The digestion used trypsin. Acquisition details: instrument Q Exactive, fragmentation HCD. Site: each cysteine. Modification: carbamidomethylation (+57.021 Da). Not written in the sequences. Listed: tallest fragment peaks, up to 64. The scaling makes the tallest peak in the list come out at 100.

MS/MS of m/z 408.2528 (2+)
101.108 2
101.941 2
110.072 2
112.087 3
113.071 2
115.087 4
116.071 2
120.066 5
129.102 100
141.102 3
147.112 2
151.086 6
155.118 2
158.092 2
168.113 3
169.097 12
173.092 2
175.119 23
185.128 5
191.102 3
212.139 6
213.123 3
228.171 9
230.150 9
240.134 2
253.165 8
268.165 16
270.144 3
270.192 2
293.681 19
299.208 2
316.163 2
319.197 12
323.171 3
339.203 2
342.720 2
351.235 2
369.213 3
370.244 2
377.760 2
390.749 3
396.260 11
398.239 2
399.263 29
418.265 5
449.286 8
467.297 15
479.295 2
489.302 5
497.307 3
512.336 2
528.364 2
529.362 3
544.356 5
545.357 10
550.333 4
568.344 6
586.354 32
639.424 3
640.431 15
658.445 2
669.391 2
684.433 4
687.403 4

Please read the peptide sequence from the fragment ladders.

The precursor at m/z 408.2528 with charge 2+ has a neutral mass of 814.491 Da.

y fragments, read from the C-terminus, starting with one water and one proton (19.018):
y1 120.066: +101.048 = T
y2 191.102: +71.036 = A
y3 319.197: +128.095 = K
y4 418.265: +99.068 = V
y5 489.302: +71.037 = A
y6 586.354: +97.052 = P
y7 687.403: +101.049 = T
Going from the last y ion to the whole peptide (MH+): 128.10 = K

b series from the N-terminal end, starting value H+ (1.007):
b2 230.150: +229.143 = a gap that fits K + T (order open)
b4 398.239: +168.089 = a gap that fits A + P (order open)
b5 497.307: +99.068 = V
Interval from the last b ion to the full peptide (MH+ less H2O): 300.18 = an open gap

The matching peptide is KTPAVKAT; 814.491 Da is its calculated mass.

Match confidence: 0.99
Annotated peaks: 101.108 [a1], 120.066 [y1], 173.092 [y2-H2O], 191.102 [y2], 212.139 [b2-H2O], 213.123 [b2-NH3], 230.150 [b2], 268.165 [internal-PAV], 270.144 [internal-TPA], 293.681 [y6²⁺], 299.208 [a3], 319.197 [y3], 369.213 [internal-TPAV], 370.244 [a4], 396.260 [internal-PAVK], 398.239 [b4], 418.265 [y4], 467.297 [internal-PAVKA], 479.295 [b5-H2O], 489.302 [y5], 497.307 [b5], 568.344 [y6-H2O], 586.354 [y6], 669.391 [y7-H2O], 687.403 [y7]